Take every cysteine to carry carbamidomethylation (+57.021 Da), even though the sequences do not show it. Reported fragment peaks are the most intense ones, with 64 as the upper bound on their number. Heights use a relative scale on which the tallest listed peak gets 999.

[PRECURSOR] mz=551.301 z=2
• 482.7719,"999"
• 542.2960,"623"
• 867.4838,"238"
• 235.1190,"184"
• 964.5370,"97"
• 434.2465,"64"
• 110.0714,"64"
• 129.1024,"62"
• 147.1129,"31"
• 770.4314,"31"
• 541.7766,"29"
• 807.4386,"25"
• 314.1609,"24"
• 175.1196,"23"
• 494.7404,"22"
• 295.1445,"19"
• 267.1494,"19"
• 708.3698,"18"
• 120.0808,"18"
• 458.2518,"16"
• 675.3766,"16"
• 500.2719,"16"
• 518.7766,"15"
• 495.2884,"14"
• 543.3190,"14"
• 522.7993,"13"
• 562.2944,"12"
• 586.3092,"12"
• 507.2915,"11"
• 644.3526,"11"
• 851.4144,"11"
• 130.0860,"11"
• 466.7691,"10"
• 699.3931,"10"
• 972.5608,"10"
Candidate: HPPALQPWR
Certainty: 99%
Mods: none; Chemical formula: C52H76N16O11; Intensity explained: 86%; Backbone bonds with an ion: 7 of 8
Assignments:
110.0714	imm. H
175.1196	y1
235.1190	b2
314.1609	b3-H2O
434.2465	y7 2+
458.2518	y3
482.7719	y8 2+
507.2915	PPALQ internal
542.2960	precursor-H2O 2+
586.3092	y4
644.3526	b6
699.3931	y5
770.4314	y6
867.4838	y7
964.5370	y8

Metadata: Experimental condition: run type: standard. Precursors were fragmented using HCD. Origin: chemical peptide synthesis.